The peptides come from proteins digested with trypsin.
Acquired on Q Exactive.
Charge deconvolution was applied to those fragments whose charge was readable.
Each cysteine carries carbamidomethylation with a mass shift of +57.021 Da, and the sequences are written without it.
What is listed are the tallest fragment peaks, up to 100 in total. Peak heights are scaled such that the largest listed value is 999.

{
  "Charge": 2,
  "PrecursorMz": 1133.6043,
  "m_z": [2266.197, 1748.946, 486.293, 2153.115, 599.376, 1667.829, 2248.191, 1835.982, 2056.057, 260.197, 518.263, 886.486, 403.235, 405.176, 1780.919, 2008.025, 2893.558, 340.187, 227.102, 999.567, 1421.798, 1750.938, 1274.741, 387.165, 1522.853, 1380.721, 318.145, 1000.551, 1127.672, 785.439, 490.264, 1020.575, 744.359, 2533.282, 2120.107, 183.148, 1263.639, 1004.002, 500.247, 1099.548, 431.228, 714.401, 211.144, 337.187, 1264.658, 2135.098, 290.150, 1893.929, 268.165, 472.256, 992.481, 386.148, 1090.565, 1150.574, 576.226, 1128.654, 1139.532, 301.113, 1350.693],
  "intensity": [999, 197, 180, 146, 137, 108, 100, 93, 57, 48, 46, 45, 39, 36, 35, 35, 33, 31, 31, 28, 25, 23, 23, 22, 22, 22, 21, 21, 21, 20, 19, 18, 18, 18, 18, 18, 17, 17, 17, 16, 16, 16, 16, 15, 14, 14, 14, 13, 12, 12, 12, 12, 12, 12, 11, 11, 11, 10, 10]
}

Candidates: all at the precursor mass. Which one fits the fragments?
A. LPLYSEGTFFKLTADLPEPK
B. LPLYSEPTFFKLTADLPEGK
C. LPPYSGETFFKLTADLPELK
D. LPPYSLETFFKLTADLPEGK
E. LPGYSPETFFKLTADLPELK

Chosen: E (LPGYSPETFFKLTADLPELK). Matches (b and y ions) = 4 for A, 4 for B, 22 for C, 4 for D and 27 for E.

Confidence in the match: high
Annotation:
| m/z | ion |
|---|---|
| 183.148 | a2 |
| 211.144 | b2 |
| 227.102 | int. PE |
| 260.197 | y2 |
| 268.165 | b3 |
| 318.145 | int. PGY |
| 340.187 | int. LPE |
| 403.235 | a4 |
| 405.176 | int. PGYS |
| 431.228 | b4 |
| 486.293 | y4 |
| 490.264 | a5 |
| 500.247 | b5-H2O |
| 518.263 | b5 |
| 599.376 | y5 |
| 714.401 | y6 |
| 744.359 | b7 |
| 785.439 | y7 |
| 886.486 | y8 |
| 992.481 | b9 |
| 999.567 | y9 |
| 1004.002 | b18++ |
| 1127.672 | y10 |
| 1139.532 | b10 |
| 1274.741 | y11 |
| 1380.721 | b12 |
| 1421.798 | y12 |
| 1522.853 | y13 |
| 1667.829 | b15 |
| 1748.946 | y15 |
| 1780.919 | b16 |
| 1835.982 | y16 |
| 2056.057 | y18 |
| 2120.107 | b19 |
| 2135.098 | y19-H2O |
| 2153.115 | y19 |
| 2266.197 | prec |